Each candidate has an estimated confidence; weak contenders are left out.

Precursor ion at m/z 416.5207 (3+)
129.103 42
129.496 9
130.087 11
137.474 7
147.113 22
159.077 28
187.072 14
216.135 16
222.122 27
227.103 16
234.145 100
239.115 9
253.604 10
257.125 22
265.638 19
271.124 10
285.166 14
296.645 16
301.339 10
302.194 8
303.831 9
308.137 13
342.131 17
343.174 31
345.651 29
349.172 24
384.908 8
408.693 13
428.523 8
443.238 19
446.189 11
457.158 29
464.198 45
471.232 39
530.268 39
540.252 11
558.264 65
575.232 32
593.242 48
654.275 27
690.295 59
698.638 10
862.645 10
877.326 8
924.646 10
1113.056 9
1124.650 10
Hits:
* DARQSPEDDSK (confident, 99%)
PTMs: none
Cleavages seen: 9 of 10
Observed mass: 1246.540 Da
Ion assignments: 129.103 -> y1-H2O | 130.087 -> y1-NH3 | 147.113 -> y1 | 159.077 -> a2 | 187.072 -> b2 | 216.135 -> y2-H2O | 227.103 -> internal-PE | 234.145 -> y2 | 271.124 -> b5-NH3²⁺ | 285.166 -> internal-RQ | 342.131 -> internal-PED | 343.174 -> b3 | 345.651 -> y6²⁺ | 349.172 -> y3 | 443.238 -> a4 | 446.189 -> y4-H2O | 457.158 -> internal-PEDD | 464.198 -> y4 | 471.232 -> b4 | 530.268 -> a5 | 540.252 -> b5-H2O | 558.264 -> b5 | 575.232 -> y5-H2O | 593.242 -> y5 | 690.295 -> y6

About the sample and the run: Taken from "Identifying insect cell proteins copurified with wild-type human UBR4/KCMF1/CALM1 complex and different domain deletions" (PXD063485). Material from Trichoplusia ni was analysed. Recorded for this sample: strain: High Five cells; material: purified recombinant human UBR4/KCMF1/CALM1 complex with copurified insect proteins; extract: HisTrap affinity and size-exclusion purification. Cleaved with Asp-N. Acquisition details: instrument Orbitrap Exploris 480, fragmentation HCD.